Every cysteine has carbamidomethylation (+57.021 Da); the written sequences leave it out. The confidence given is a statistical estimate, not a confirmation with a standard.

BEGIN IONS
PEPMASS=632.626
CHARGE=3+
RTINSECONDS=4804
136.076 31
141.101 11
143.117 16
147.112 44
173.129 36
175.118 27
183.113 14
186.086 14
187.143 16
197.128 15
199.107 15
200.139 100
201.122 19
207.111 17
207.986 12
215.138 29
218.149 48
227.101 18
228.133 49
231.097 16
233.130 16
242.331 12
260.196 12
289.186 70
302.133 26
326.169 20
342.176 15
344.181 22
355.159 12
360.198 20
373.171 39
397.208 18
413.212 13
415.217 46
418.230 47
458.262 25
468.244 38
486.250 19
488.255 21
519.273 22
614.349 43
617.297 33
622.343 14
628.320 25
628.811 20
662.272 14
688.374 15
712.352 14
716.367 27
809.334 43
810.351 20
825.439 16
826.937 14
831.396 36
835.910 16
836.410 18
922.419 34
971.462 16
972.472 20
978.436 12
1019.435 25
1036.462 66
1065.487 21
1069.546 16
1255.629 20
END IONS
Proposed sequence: SLEEGESVSFDVEQGQR (confidence 0.90)
Modifications: none
Bond coverage: 7 of 16
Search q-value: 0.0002
Organism: Bacillus atrophaeus
Explained peaks: a2 at 173.129, y1 at 175.118, b2-H2O at 183.113, b2 at 201.122, y3 at 360.198, y4 at 488.255, y5 at 617.297, y6 at 716.367, y7 at 831.396, b10 at 1065.487

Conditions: In terms of species, the sample is from Bacillus atrophaeus ATCC 9372. The sample: strain: ATCC 9372; material: spores; extract: SDS-PAGE single band, trypsin digest. Digestion of the proteins employed trypsin. Mass spectrometer used: Q Exactive HF.